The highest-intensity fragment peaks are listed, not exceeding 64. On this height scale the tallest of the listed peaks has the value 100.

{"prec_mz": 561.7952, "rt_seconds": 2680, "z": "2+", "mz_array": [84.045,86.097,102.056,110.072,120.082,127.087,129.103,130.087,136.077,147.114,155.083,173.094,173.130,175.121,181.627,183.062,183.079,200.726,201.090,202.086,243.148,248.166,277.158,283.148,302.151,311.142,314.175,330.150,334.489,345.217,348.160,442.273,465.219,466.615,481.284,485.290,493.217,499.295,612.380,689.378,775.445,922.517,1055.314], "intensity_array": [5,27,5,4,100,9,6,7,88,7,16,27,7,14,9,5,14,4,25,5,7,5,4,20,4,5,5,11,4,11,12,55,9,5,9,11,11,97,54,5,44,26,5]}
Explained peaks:
* 84.045 = Imm-E-H2O
* 86.097 = Imm-L/I
* 102.056 = a(1)+
* 120.082 = Imm-F
* 127.087 = GP-CO internal
* 129.103 = y(1)-H2O+
* 130.087 = y(1)-NH3+
* 136.077 = Imm-Y
* 147.114 = y(1)+
* 155.083 = GP internal
* 173.094 = a(2)+
* 183.079 = b(2)-H2O+
* 201.090 = b(2)+
* 248.166 = y(2)+
* 277.158 = YL internal
* 283.148 = FY-CO internal
* 311.142 = FY internal
* 330.150 = b(3)-H2O+
* 345.217 = y(3)+
* 348.160 = b(3)+
* 442.273 = y(4)+
* 481.284 = y(5)-H2O+
* 493.217 = b(4)-H2O+
* 499.295 = y(5)+
* 612.380 = y(6)+
* 775.445 = y(7)+
* 922.517 = y(8)+
Suggested sequence: EAFYLGPPTK
Reliability: almost certain
Formula: C54H79N11O15
Precursor mass error: +0.1 ppm
Backbone bonds with an ion: 8 of 9
Residues whose order the peaks leave open: E1-A2

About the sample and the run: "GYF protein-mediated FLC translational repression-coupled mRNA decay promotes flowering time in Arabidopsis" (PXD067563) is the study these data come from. Material from Arabidopsis thaliana was analysed. Recorded for this sample: material: seedlings; time: 1 week old; genotype: gyf-1 complemented with pGYF1-GYF1-GFP; treatment: GFP-Trap pull-down; extract: GFP-Trap immunoprecipitate, on-bead digest. The protease used was trypsin. Data were collected with HCD fragmentation on Orbitrap Eclipse.